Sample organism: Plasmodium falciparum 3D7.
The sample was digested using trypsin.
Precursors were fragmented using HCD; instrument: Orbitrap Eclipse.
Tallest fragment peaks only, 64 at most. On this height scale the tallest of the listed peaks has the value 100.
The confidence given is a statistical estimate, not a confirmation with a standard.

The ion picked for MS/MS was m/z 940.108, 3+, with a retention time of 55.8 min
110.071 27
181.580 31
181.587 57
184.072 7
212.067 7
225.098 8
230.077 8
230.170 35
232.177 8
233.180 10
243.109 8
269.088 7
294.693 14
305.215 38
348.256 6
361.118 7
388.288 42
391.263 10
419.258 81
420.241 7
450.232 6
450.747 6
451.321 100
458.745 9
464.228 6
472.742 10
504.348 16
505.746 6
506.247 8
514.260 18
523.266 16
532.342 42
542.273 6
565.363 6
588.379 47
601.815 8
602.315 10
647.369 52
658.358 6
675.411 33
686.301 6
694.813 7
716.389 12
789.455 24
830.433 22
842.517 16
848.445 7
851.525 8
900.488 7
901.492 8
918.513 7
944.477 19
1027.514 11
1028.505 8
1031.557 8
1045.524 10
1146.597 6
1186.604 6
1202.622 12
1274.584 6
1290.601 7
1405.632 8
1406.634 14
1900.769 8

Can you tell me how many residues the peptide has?
Peptide length = 19 residues.

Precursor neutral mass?
First m/z − 1.00728, then × 3: 2817.302 Da.

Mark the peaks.
y1 = 451.32, y2 = 588.38, y2++ = 294.69, y3 = 675.41, y4 = 789.46, y6 = 1031.56, y8 = 1202.62, y8++ = 601.82, y9++ = 658.36, b1 = 419.26, b2 = 532.34, b3 = 647.37, y5-NH3 = 900.49, y5-NH3++ = 450.75, b4-H3PO4 = 716.39, b5-H3PO4 = 830.43, b6-H3PO4 = 944.48, b7-H3PO4 = 1045.52, b9-H3PO4 = 1290.60, b10-H3PO4 = 1405.63, a1 = 391.26, a2 = 504.35, int SH = 225.10, int ND = 230.08, int NQ = 243.11, int MND = 361.12, imm. H = 110.07, cleaved tag = 305.22, y8++ isotope = 602.32, b10-H3PO4 isotope = 1406.63

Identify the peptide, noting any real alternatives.
(+304.21)-NIDS(+79.97)NNTMNDLGNNQNSHK(+304.21)
Confidence: 95%

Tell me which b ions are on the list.
b1, b2 and b3.